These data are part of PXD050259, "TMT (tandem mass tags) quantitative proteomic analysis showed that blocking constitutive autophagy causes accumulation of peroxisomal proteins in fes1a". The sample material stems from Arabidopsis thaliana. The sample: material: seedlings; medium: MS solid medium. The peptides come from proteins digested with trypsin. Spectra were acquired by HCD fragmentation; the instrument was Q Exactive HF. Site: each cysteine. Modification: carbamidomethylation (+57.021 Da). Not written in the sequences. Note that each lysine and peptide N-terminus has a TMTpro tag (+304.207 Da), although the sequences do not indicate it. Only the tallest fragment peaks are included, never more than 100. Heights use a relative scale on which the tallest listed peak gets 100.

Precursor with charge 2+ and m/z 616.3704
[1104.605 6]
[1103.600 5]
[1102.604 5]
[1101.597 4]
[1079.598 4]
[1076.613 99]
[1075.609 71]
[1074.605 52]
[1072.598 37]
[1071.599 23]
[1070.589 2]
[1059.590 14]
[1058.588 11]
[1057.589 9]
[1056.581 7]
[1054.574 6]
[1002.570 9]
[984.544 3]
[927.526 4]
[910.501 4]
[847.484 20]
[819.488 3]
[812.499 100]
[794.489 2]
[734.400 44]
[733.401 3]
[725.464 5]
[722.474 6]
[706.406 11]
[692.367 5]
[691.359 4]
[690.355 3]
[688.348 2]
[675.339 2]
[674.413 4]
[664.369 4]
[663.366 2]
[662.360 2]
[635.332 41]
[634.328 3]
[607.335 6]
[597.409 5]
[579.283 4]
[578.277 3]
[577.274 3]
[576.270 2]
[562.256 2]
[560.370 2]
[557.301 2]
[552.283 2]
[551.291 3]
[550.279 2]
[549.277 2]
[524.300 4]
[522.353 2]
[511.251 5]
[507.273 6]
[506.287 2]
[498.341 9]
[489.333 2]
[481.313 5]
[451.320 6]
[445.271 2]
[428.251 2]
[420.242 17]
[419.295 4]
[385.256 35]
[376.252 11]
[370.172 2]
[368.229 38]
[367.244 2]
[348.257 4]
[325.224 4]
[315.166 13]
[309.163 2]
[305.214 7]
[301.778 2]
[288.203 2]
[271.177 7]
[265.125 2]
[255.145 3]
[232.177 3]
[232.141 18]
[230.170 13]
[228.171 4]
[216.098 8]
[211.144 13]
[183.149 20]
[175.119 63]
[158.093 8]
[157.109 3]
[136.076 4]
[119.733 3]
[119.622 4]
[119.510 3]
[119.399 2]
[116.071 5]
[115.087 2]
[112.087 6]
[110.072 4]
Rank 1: DSQVIPIR
Conf.: 99%
Runners-up: none found
Formula: C48[13C]7H95N13[15N]2O16; Calculated monoisotopic mass: 1230.7257 Da; Explained intensity: 43%; Bond coverage: 7 of 7; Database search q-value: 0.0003; Order taken from the database: none
Assigned peaks: 175.119 is y1 | 288.203 is y2 | 385.256 is y3 | 498.341 is y4 | 597.409 is y5 | 725.464 is y6 | 812.499 is y7 | 420.242 is b1 | 507.273 is b2 | 635.332 is b3 | 734.400 is b4 | 847.484 is b5 | 157.109 is y1-H2O | 158.093 is y1-NH3 | 271.177 is y2-NH3 | 367.244 is y3-H2O | 368.229 is y3-NH3 | 481.313 is y4-NH3 | 794.489 is y7-H2O | 607.335 is a3 | 706.406 is a4 | 819.488 is a5 | 315.166 is internal-SQV | 428.251 is internal-SQVI | 112.087 is R-NH3 immonium | 305.214 is cleaved tag